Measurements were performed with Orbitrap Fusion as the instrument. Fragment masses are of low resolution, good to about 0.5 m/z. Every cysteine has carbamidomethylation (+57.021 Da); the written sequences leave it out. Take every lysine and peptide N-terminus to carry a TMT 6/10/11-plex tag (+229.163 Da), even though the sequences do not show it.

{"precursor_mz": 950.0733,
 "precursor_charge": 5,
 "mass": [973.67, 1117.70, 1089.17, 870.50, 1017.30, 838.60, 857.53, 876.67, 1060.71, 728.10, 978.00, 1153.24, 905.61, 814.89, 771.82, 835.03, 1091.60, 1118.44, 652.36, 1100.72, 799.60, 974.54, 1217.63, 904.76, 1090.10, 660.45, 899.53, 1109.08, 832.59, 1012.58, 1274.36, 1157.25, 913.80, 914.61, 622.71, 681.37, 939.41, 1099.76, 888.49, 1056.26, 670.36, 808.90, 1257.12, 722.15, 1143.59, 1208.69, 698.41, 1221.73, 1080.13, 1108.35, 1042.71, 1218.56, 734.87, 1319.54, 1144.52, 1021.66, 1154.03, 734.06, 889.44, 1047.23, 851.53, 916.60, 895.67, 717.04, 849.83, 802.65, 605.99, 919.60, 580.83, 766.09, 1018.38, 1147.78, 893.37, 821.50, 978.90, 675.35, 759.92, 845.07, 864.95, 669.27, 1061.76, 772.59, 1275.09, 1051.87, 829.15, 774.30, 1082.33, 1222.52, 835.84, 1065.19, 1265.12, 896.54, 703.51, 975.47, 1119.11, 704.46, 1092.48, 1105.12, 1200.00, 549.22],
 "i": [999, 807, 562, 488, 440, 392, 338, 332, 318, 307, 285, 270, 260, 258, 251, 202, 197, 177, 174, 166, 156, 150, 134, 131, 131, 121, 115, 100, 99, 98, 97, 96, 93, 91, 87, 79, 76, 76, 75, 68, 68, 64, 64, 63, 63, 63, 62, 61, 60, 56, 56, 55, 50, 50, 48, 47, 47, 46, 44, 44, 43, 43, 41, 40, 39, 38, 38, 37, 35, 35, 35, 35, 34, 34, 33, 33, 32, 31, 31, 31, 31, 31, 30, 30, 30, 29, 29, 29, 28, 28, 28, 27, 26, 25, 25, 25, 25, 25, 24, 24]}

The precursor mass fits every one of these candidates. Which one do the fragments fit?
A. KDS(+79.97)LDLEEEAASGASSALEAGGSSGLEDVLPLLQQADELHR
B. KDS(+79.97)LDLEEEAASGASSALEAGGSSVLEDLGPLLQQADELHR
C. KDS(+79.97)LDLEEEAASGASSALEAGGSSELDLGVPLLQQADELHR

A
Match counts for b and y ions: 33 for A, 31 for B and 30 for C.

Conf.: 98%
Peak annotations: 973.67 [y17++]; 1117.70 [y21++]; 1089.17 [y20++]; 870.50 [b11++]; 1017.30 [y18++]; 1060.71 [y19++]; 978.00 [b14++]; 1153.24 [y22++]; 835.03 [b10++]; 1091.60 [y9-H2O or b17-H2O++]; 652.36 [y5-NH3]; 1100.72 [b17++]; 799.60 [b9++]; 1217.63 [y23++ or y36+++]; 660.45 [y11++]; 1274.36 [y24++]; 1157.25 [b18++]; 913.80 [b12++]; 669.27 [y5]